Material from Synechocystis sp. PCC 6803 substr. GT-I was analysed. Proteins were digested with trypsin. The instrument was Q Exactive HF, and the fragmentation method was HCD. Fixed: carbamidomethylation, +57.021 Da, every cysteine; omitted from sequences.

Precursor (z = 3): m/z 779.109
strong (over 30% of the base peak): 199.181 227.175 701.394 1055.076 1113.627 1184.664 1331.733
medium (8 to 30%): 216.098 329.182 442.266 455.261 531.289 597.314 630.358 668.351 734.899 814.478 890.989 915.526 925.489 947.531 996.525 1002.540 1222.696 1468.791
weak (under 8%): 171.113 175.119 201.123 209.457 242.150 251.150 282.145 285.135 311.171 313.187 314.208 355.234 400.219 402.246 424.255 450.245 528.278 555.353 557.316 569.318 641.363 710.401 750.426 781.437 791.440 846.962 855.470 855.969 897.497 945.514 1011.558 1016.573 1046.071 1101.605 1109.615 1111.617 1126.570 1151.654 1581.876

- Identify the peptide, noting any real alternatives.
  LISQIAQLHFAPTTLAVENLR
Probability correct: 99%

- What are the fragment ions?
  175.119 y1; 402.246 y3; 531.289 y4; 630.358 y5; 701.394 y6; 814.478 y7; 915.526 y8; 1016.573 y9; 1113.627 y10; 557.316 y10^2; 1184.664 y11; 1331.733 y12; 1468.791 y13; 734.899 y13^2; 1581.876 y14; 791.440 y14^2; 855.470 y15^2; 890.989 y16^2; 947.531 y17^2; 1011.558 y18^2; 1055.076 y19^2; 1111.617 y20^2; 227.175 b2; 314.208 b3; 442.266 b4; 555.353 b5; 1151.654 b10; 1222.696 b11; 846.962 y15-NH3^2; 1046.071 y19-H2O^2; 424.255 b4-H2O; 199.181 a2; 171.113 internal-AV; 201.123 internal-IS; 216.098 internal-SQ; 242.150 internal-QI; 251.150 internal-LH; 285.135 internal-HF; 311.171 internal-ISQ-H2O; 313.187 internal-QIA; 329.182 internal-ISQ; 400.219 internal-SQIA; 450.245 internal-AQLH; 855.969 y15^2 13C